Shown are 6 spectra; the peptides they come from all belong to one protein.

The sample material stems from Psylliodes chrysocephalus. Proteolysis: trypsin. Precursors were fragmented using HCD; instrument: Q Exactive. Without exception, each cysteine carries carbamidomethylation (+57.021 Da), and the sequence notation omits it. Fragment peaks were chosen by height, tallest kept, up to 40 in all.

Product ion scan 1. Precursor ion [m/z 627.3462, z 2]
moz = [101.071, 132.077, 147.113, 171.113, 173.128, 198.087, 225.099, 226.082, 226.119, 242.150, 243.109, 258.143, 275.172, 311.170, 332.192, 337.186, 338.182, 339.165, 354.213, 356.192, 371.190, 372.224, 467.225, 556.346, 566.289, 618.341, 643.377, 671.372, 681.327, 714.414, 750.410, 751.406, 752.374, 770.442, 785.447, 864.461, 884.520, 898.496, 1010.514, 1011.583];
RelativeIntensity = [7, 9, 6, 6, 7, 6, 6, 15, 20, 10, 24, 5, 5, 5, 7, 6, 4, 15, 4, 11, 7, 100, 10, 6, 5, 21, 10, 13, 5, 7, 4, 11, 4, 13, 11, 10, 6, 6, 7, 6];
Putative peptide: QNLQVDAIPQK - 0.99
Peak annotations: a1+ = 101.071 | y1+ = 147.113 | b2-H2O+ = 225.099 | b2-NH3+ = 226.082 | int. PQ = 226.119 | int. LQ = 242.150 | b2+ = 243.109 | y2-NH3+ = 258.143 | y2+ = 275.172 | b3-H2O+ = 338.182 | b3-NH3+ = 339.165 | y3-H2O+ = 354.213 | b3+ = 356.192 | y3+ = 372.224 | b4-NH3+ = 467.225 | y5+ = 556.346 | b5-NH3+ = 566.289 | parent-H2O++ = 618.341 | y6+ = 671.372 | b6-NH3+ = 681.327 | y7+ = 770.442 | b8-H2O+ = 864.461 | y8+ = 898.496 | y9+ = 1011.583

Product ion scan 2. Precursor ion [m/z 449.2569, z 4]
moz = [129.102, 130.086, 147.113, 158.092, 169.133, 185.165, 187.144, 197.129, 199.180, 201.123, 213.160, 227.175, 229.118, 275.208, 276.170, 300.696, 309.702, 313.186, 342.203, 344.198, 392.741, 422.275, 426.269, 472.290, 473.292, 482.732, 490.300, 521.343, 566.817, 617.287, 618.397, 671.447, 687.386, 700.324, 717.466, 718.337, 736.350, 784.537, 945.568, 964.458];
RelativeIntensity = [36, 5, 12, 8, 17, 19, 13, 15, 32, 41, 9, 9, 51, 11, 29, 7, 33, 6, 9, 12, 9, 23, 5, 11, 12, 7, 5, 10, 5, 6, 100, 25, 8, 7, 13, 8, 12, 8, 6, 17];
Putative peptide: FKEETTIDLVPVFKK - 0.99
Peak annotations: y1-H2O+ = 129.102 | y1-NH3+ = 130.086 | y1+ = 147.113 | int. VP-CO = 169.133 | int. LV-CO = 185.165 | int. VP = 197.129 | int. ID-CO = 201.123 | int. LV = 213.160 | int. ID = 229.118 | y2+ = 275.208 | b2+ = 276.170 | y5++ = 309.702 | int. IDL = 342.203 | int. PVF = 344.198 | y3+ = 422.275 | int. PVFK = 472.290 | y8++ = 473.292 | b8++ = 482.732 | y4+ = 521.343 | b5-H2O+ = 617.287 | y5+ = 618.397 | y6+ = 717.466 | b6-H2O+ = 718.337 | b6+ = 736.350 | y8+ = 945.568 | b8+ = 964.458

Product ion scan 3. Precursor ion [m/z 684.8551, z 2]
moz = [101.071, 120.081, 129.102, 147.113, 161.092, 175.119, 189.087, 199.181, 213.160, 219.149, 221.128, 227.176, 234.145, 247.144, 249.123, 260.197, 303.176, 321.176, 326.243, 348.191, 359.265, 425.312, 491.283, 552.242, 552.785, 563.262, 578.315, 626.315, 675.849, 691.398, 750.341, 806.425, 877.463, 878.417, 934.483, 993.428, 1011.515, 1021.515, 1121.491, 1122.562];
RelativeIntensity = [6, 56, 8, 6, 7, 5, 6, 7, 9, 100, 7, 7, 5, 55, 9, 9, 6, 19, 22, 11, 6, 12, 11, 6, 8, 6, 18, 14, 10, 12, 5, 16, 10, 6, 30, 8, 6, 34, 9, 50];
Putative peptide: VFTSGADLSGISSK - 0.99
Peak annotations: imm. F = 120.081 | y1-H2O+ = 129.102 | y1+ = 147.113 | int. TS-CO = 161.092 | int. TS = 189.087 | a2+ = 219.149 | int. FT-CO = 221.128 | y2+ = 234.145 | b2+ = 247.144 | int. FT = 249.123 | y3+ = 321.176 | b3+ = 348.191 | y5+ = 491.283 | y12-H2O++ = 552.785 | y6+ = 578.315 | y13-H2O++ = 626.315 | parent-H2O++ = 675.849 | y7+ = 691.398 | y8+ = 806.425 | y9+ = 877.463 | b9+ = 878.417 | y10+ = 934.483 | y11+ = 1021.515 | y12+ = 1122.562

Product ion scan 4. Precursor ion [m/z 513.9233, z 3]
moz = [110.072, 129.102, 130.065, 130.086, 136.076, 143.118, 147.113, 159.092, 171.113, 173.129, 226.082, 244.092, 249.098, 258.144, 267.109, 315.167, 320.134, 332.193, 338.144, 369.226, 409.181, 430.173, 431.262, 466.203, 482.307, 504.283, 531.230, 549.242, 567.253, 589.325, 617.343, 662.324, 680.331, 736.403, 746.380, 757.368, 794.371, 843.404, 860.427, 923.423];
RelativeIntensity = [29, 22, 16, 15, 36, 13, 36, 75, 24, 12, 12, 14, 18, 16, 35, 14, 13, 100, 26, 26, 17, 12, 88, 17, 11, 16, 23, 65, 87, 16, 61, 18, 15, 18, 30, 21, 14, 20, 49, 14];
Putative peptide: EHAAGTINEWVGQK - 0.99
Peak annotations: imm. H = 110.072 | y1-H2O+ = 129.102 | y1-NH3+ = 130.086 | y1+ = 147.113 | imm. W = 159.092 | int. NE-H2O = 226.082 | int. NE = 244.092 | b2-H2O+ = 249.098 | y2-NH3+ = 258.144 | b2+ = 267.109 | y3-NH3+ = 315.167 | b3-H2O+ = 320.134 | y3+ = 332.193 | b3+ = 338.144 | b4+ = 409.181 | int. NEW = 430.173 | y4+ = 431.262 | b5+ = 466.203 | b6-H2O+ = 549.242 | b6+ = 567.253 | y5+ = 617.343 | b7-H2O+ = 662.324 | b7+ = 680.331 | y6+ = 746.380 | b8+ = 794.371 | y7-NH3+ = 843.404 | y7+ = 860.427 | b9+ = 923.423

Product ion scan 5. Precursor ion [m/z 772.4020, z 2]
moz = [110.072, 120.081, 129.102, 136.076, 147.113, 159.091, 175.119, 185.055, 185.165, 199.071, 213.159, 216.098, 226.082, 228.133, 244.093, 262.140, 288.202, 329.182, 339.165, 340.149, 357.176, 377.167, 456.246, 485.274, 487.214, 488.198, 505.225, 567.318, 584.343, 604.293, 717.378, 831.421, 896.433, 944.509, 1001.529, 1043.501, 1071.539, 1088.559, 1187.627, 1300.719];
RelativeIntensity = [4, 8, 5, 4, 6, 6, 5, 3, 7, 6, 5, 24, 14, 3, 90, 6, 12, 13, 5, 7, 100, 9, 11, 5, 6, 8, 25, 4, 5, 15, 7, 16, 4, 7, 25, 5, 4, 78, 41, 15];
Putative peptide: NELVSGLNLVQDDK - 0.99
Peak annotations: y1-H2O+ = 129.102 | y1+ = 147.113 | int. LV-CO = 185.165 | int. LV = 213.159 | a2+ = 216.098 | b2-H2O+ = 226.082 | int. LN = 228.133 | b2+ = 244.093 | y2+ = 262.140 | a3+ = 329.182 | b3-H2O+ = 339.165 | b3-NH3+ = 340.149 | b3+ = 357.176 | y3+ = 377.167 | b4+ = 456.246 | y4-H2O+ = 487.214 | y4-NH3+ = 488.198 | y4+ = 505.225 | y5+ = 604.293 | y6+ = 717.378 | y7+ = 831.421 | y8+ = 944.509 | y9+ = 1001.529 | y10-NH3+ = 1071.539 | y10+ = 1088.559 | y11+ = 1187.627 | y12+ = 1300.719

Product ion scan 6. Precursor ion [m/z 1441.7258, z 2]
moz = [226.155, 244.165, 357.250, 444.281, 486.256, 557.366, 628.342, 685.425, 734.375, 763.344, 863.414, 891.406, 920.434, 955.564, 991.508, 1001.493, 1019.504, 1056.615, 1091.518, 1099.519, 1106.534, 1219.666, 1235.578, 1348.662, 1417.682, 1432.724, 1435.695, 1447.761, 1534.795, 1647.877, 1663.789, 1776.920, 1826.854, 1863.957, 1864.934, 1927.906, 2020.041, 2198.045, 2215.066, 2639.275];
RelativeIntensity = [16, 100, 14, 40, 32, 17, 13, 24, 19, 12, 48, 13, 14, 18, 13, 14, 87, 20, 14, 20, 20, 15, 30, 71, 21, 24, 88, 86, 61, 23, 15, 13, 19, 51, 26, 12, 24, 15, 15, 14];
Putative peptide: KLEDTFEGVSELSPMYTGNVQISIPK - 0.99
Peak annotations: y2-H2O+ = 226.155 | y2+ = 244.165 | y3+ = 357.250 | y4+ = 444.281 | b4+ = 486.256 | y5+ = 557.366 | y6+ = 685.425 | b6+ = 734.375 | b7+ = 863.414 | b8+ = 920.434 | y9+ = 955.564 | a9+ = 991.508 | b9-H2O+ = 1001.493 | b9+ = 1019.504 | b20++ = 1099.519 | b10+ = 1106.534 | y11+ = 1219.666 | b11+ = 1235.578 | b12+ = 1348.662 | b13-H2O+ = 1417.682 | parent-H2O++ = 1432.724 | b13+ = 1435.695 | y13+ = 1447.761 | y14+ = 1534.795 | y15+ = 1647.877 | b15+ = 1663.789 | y16+ = 1776.920 | b16+ = 1826.854 | y17+ = 1863.957 | b17+ = 1927.906 | y19+ = 2020.041 | b20+ = 2198.045 | b24+ = 2639.275

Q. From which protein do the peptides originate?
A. Serpin domain-containing protein (PSYICH_LOCUS5974, A0A9P0CSX8).

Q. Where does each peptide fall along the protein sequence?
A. NELVSGLNLVQDDK (74-87), EHAAGTINEWVGQK (148-161), KLEDTFEGVSELSPMYTGNVQISIPK (261-286), FKEETTIDLVPVFKK (287-301), VFTSGADLSGISSK (307-320), QNLQVDAIPQK (321-331).

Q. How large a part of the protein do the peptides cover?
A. 94 of its 389 residues (24%).